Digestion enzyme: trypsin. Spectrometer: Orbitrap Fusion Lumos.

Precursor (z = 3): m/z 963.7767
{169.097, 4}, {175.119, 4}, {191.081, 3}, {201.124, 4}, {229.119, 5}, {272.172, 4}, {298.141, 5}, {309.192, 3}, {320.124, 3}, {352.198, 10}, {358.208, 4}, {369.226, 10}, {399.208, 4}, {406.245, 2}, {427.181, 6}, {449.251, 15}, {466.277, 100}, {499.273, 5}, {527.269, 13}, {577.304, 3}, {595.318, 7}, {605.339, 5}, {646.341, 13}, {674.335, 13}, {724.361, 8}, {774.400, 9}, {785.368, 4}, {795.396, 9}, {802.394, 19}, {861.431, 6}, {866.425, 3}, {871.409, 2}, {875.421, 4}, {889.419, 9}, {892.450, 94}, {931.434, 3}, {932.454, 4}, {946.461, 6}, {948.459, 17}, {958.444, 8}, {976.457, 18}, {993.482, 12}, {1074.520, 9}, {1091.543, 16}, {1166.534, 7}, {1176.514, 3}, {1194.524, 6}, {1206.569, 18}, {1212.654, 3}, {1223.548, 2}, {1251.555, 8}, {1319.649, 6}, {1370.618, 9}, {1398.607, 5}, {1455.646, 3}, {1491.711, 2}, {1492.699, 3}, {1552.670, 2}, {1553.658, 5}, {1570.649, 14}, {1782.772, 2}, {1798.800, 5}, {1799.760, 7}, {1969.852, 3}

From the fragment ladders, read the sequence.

Precursor m/z = 963.7767, charge = 3+, neutral mass = 2888.308 Da.

Starting from water plus a proton (19.018), the y series reads from the C-terminus:
y1 175.119: +156.101 = R
y2 272.172: +97.053 = P
y3 369.226: +97.054 = P
y4 466.277: +97.051 = P
y5 595.318: +129.041 = E
y6 724.361: +129.043 = E
y7 795.396: +71.035 = A
y8 892.450: +97.054 = P
y10 1091.543: +199.093 = a gap (could be A + Q, in either order)
y11 1206.569: +115.026 = D
y12 1319.649: +113.080 = L/I
y14 1491.711: +172.062 = a gap (could be D + G, in either order)
Last y ion to whole peptide (MH+): 1397.60 = an open gap

The b series goes from the N-terminus, and its starting value is a proton (1.007):
b 399.208: +398.201 = an open gap
b 527.269: +128.061 = Q
b 674.335: +147.066 = F
b 802.394: +128.059 = Q
b 889.419: +87.025 = S
b 976.457: +87.038 = S
b 1194.524: +218.067 = a gap (could be A + M(+15.99), or M + S, in either order)
b 1251.555: +57.031 = G
b 1398.607: +147.052 = F
b 1455.646: +57.039 = G
b 1798.800: +343.154 = an open gap

Joining the ladders at b 1455.646 and y 1319.649: 115.03 = D

These singly charged ions give only part of the sequence: <gap 398.201>QFQSS<gap 218.067>GFGDLD<gap 199.093>PAEEPPPR. Leu and Ile weigh the same, so both are written L.

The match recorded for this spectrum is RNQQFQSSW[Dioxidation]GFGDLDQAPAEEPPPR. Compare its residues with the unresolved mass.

398.201 = RNQ (calculated 398.203)
218.067 = W[Dioxidation] (calculated 218.069)
199.093 = QA (calculated 199.096)
Whole peptide: calculated 2888.311 Da, measured 2888.308.

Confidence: good
Peak annotations:
m/z 169.097: int AP
m/z 175.119: y1
m/z 201.124: int DL-CO
m/z 229.119: int DL
m/z 272.172: y2
m/z 298.141: int PAE
m/z 320.124: int FGD
m/z 352.198: y3-NH3
m/z 369.226: y3
m/z 399.208: b3
m/z 427.181: int PAEE
m/z 449.251: y4-NH3
m/z 466.277: y4
m/z 499.273: a4
m/z 527.269: b4
m/z 577.304: y5-H2O
m/z 595.318: y5
m/z 646.341: a5
m/z 674.335: b5
m/z 724.361: y6
m/z 774.400: a6
m/z 785.368: b6-NH3
m/z 795.396: y7
m/z 802.394: b6
m/z 861.431: a7
m/z 871.409: b7-H2O
m/z 875.421: y8-NH3
m/z 889.419: b7
m/z 892.450: y8
m/z 946.461: y9-NH3
m/z 948.459: a8
m/z 958.444: b8-H2O
m/z 976.457: b8
m/z 1074.520: y10-NH3
m/z 1091.543: y10
m/z 1166.534: a9
m/z 1176.514: b9-H2O
m/z 1194.524: b9
m/z 1206.569: y11
m/z 1223.548: a10
m/z 1251.555: b10
m/z 1319.649: y12
m/z 1370.618: a11
m/z 1398.607: b11
m/z 1455.646: b12
m/z 1491.711: y14
m/z 1552.670: b13-H2O
m/z 1553.658: b13-NH3
m/z 1570.649: b13
m/z 1798.800: b15